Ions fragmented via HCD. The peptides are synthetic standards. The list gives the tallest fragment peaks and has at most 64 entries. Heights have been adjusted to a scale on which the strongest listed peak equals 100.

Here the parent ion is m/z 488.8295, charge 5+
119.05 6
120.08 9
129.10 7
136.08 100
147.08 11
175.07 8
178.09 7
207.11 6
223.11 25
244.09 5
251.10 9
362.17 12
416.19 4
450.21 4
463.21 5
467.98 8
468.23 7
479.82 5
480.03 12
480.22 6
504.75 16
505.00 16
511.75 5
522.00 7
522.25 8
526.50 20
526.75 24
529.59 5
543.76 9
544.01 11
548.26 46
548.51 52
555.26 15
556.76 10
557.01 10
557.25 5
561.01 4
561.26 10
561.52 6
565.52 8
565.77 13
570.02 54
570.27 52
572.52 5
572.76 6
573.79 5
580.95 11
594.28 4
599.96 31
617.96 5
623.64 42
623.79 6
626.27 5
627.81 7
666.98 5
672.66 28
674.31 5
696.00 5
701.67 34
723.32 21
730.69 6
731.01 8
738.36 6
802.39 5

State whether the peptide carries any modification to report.
Affirmative: carbamidomethylation on C20.

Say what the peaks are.
463.21 is y3 | 626.27 is y4 | 723.32 is y5 | 362.17 is y5++ | 511.75 is y8++ | 555.26 is y9++ | 623.79 is y10++ | 416.19 is y10+++ | 674.31 is y11++ | 738.36 is y12++ | 802.39 is y13++ | 580.95 is y14+++ | 599.96 is y15+++ | 623.64 is y16+++ | 672.66 is y17+++ | 701.67 is y18+++ | 730.69 is y19+++ | 251.10 is b2 | 223.11 is a2 | 147.08 is internal-SS-CO | 175.07 is internal-SS | 120.08 is Imm-F | 136.08 is Imm-Y

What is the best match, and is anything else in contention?
YSSSFAGHQKTHSGNKPYQC[Carbamidomethyl]R
ID confidence: confident

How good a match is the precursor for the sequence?
The mass error is -1.1 ppm, as the calculated m/z is 488.8300.

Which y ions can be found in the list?
y3, y4, y5, y8, y9, y10, y11, y12, y13, y14, y15, y16, y17, y18 and y19.

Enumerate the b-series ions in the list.
b2.

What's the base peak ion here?
You are looking at Imm-Y at m/z 136.08, which corresponds to the immonium ion of tyrosine.